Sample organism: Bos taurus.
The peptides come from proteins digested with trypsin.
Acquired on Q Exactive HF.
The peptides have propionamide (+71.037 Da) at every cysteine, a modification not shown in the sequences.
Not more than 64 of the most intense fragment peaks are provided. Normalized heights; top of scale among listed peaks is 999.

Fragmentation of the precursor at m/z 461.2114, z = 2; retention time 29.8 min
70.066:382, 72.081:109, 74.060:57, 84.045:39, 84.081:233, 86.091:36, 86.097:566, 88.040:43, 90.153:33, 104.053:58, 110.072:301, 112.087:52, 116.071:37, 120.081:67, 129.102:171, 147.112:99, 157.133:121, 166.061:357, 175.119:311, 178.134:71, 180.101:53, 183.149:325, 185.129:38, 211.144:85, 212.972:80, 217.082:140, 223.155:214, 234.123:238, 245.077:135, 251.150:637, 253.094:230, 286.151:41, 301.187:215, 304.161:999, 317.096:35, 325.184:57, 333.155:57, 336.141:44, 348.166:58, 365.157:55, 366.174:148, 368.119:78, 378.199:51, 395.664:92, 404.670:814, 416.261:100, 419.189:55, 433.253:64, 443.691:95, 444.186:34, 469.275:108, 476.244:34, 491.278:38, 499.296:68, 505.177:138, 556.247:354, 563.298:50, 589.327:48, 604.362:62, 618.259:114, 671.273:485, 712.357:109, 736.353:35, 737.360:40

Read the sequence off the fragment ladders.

Precursor (2+) at m/z 461.2114: neutral mass 920.408 Da.

y series | from C-terminus | start H2O + H+ (19.018):
y1 175.119: +156.101 = R
y2 304.161: +129.042 = E
y3 419.189: +115.028 = D
y4 556.247: +137.058 = H
y5 671.273: +115.026 = D
Going from the last y ion to the whole peptide (MH+): 250.14 = possibly H + L/I (order not shown)

b series, reading in from the N-terminus, initial value a proton (1.007):
b2 251.150: +250.143 = possibly H + L/I (order not shown)
b3 366.174: +115.024 = D
b5 618.259: +252.085 = possibly D + H (order not shown)
Last b ion to MH+ minus water: 285.15 = possibly E + R, or V + W (order not shown)

Result: <gap 250.143>DHDER, incomplete where a mass is shown.

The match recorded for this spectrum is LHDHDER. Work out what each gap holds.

250.143: LH, 250.143 by calculation
Calculated mass 920.410 Da; observed 920.408 Da.

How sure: 99%
Labelled peaks:
84.045	immonium E-H2O
86.097	immonium L/I
88.040	immonium D
110.072	immonium H
112.087	immonium R-NH3
175.119	y1
217.082	DE-CO internal
223.155	a2
245.077	DE internal
251.150	b2
253.094	HD internal
286.151	y2-H2O
304.161	y2
336.141	y5++
348.166	b3-H2O
366.174	b3
368.119	DHD internal
395.664	y6-H2O++
404.670	y6++
419.189	y3
505.177	HDHD internal
556.247	y4
618.259	b5
671.273	y5